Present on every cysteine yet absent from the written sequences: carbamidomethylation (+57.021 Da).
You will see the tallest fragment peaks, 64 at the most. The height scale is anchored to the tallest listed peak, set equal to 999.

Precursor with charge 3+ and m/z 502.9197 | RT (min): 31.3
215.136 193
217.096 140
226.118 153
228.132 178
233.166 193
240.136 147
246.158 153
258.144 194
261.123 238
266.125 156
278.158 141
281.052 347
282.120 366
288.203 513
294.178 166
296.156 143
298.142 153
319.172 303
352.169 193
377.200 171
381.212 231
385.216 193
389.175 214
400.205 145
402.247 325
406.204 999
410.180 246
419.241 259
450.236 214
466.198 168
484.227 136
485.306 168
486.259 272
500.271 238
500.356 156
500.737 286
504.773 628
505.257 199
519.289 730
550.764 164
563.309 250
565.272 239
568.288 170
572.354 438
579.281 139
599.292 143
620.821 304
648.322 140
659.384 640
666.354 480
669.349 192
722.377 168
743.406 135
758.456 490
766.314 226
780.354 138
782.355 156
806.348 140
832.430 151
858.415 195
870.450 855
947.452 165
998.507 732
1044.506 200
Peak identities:
ion	m/z
b2	228.132
int(ISG-H2O)	240.136
int(ISG)	258.144
int(SGH)	282.120
b3-NH3	298.142
y3	319.172
y4-NH3	389.175
y4	406.204
int(SGHQ)	410.180
y5	519.289
y10²⁺	568.288
y6	666.354
y8	870.450
y9	998.507
Putative peptide: NISGHQGFFLSGSR (99%)
Mods: none | Chemical formula: C66H99N21O20 | Calculated mass: 1505.7375 Da | Error: -0.2 ppm | Bonds covered: 8 of 13 | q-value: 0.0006 | Observed mass: 1505.737 Da | Order not shown by the fragments: N1-I2, S3-G4, G7-F8, G12-R14

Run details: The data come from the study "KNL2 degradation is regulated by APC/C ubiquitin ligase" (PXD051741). The sample was prepared from Arabidopsis thaliana. Conditions of this sample: extract: IgG bead affinity purification, in-gel tryptic digest. The protein sample was treated with trypsin for digestion. The instrument used was maXis.